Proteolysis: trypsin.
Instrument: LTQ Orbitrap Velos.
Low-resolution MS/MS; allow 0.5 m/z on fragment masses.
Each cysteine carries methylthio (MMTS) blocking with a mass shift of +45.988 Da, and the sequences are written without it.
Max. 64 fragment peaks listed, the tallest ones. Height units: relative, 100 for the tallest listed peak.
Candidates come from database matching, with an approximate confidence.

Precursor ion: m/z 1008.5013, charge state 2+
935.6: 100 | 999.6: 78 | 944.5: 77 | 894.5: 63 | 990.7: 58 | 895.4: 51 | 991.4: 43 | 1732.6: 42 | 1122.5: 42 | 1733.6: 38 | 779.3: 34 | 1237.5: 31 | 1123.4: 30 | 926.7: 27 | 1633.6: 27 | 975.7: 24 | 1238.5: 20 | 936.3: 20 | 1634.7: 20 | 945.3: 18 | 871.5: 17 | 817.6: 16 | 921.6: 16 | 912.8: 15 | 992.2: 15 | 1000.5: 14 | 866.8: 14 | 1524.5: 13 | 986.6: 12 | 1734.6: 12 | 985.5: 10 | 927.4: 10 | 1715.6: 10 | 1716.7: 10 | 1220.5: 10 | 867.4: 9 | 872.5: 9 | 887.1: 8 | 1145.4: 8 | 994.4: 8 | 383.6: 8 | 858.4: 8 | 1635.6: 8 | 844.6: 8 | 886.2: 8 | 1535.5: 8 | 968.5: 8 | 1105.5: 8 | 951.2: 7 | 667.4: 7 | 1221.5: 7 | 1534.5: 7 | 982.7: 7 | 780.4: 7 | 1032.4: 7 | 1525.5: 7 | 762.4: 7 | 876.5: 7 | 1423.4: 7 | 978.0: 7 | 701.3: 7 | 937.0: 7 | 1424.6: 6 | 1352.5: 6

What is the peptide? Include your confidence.
KVTYTADDHNGFNAVVHK 99%

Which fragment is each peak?
667.4 [y6], 762.4 [b7-NH3], 779.3 [b7], 780.4 [b7 isotope], 817.6 [b15^2+], 844.6 [y15^2+], 866.8 [b16^2+], 871.5 [y8], 872.5 [y8 isotope], 876.5 [b8-H2O], 894.5 [b8], 935.6 [b17^2+ or y17-H2O^2+], 944.5 [y17^2+], 968.5 [y9-NH3], 985.5 [y9], 999.6 [precursor-H2O^2+], 1105.5 [y10-NH3], 1122.5 [y10], 1123.4 [y10 isotope], 1145.4 [b10], 1220.5 [y11-NH3], 1221.5 [y11-NH3 isotope], 1237.5 [y11], 1238.5 [y11 isotope], 1352.5 [y12], 1423.4 [y13], 1424.6 [y13 isotope], 1524.5 [y14], 1525.5 [y14 isotope], 1534.5 [b14], 1535.5 [b14 isotope], 1633.6 [b15], 1634.7 [b15 isotope], 1715.6 [b16-NH3], 1716.7 [b16-NH3 isotope], 1732.6 [b16], 1733.6 [b16 isotope]

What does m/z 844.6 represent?
For m/z 844.6, the assignment is y15^2+: the last 15 residues (YTADDHNGFNAVVHK), charge 2+.